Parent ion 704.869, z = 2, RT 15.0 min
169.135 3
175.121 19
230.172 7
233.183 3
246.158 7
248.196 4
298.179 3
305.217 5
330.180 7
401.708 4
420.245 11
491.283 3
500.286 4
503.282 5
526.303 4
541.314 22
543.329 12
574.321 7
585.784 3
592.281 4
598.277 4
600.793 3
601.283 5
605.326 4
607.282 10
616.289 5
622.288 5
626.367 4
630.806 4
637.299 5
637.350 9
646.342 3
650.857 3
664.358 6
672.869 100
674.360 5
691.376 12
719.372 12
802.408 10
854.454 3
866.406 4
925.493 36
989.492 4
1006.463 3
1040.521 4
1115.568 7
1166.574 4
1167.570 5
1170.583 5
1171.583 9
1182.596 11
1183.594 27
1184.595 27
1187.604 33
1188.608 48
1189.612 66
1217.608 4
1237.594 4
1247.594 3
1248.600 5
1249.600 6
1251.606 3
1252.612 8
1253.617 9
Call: (tmtpro)-DANNM(ox)PVTAR (probable, 90%)
Modified residues: a TMTpro tag on the N-terminus and oxidation on M5 | Elemental formula: C51[13C]7H98N16[15N]2O20S | Explained intensity: 38% | Cleavages seen: 7 of 9 | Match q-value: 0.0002 | Source protein: Peroxiredoxin-6 (Prdx6, Q6A0D0) | Protein positions: 126-135 | Species: Mus musculus | Measured neutral mass: 1407.723 Da | Order not fixed by the main ion series: P6-T8
Fragment matches: y1 (175.12), y2 (246.16), intact tag (305.22), y3-NH3 (330.18), b1 (420.25), b2 (491.28), y5-NH3 (526.30), y5 (543.33), b3 (605.33), y6-CH4SO (626.37), parent-CH4SO^2+ (672.87), a4 (691.38), b4 (719.37), b5-CH4SO (802.41), y8-CH4SO (854.45), b5 (866.41), y9-CH4SO (925.49), y9 (989.49)

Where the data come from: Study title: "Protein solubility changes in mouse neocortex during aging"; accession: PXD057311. Sample: Mus musculus. The study examines how protein solubility changes in mouse neocortex during aging, profiling the insoluble proteome (insolubilome) as a readout of proteostasis. Neocortex tissue fractions from mice of different ages were labelled with 18-plex TMT, pooled and fractionated, so every run contains all conditions. The sample: run type: fraction series; material: neocortex; fraction: basic pH fraction 42. Peptides were generated by digestion with trypsin. Recorded with HCD fragmentation (instrument: Orbitrap Exploris 480).